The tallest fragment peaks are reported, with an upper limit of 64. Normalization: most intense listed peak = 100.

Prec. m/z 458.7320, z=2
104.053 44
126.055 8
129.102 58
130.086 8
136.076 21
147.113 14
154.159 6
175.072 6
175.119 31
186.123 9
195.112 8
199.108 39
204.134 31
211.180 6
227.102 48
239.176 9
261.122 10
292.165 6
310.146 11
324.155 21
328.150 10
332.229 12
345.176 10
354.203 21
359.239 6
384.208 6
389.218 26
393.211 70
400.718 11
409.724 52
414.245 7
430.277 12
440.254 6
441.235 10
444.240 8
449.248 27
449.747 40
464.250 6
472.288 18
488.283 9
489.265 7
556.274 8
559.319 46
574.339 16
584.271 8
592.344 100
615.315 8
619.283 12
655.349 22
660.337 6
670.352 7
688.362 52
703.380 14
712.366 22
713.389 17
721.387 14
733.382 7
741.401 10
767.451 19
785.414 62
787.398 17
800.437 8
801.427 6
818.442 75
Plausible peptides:
#1 MPEAELAR - near certain, 99%
Monoisotopic mass: 915.4484 Da
Explained intensity: 25%
Backbone bonds with an ion: 6 of 7
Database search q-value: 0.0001
Taxon: Akkermansia muciniphila
What each peak is:
mz,ion
393.21,y7++
785.41,y7+
688.36,y6+
559.32,y5+
104.05,imm. M
175.12,y1+
488.28,y4+
670.35,y6-H2O+
359.24,y3+
384.21,y7-H2O++

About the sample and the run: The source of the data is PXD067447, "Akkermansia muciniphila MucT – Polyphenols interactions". Species: Akkermansia muciniphila ATCC BAA-835. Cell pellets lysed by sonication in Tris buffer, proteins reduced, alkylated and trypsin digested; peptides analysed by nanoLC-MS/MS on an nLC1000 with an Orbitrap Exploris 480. Sample conditions: strain: MucT (ATCC BAA-835); material: cells; medium: basal medium; treatment: vehicle control; time: 12 h. Enzyme used for proteolysis: trypsin. Instrument: Orbitrap Exploris 480, HCD.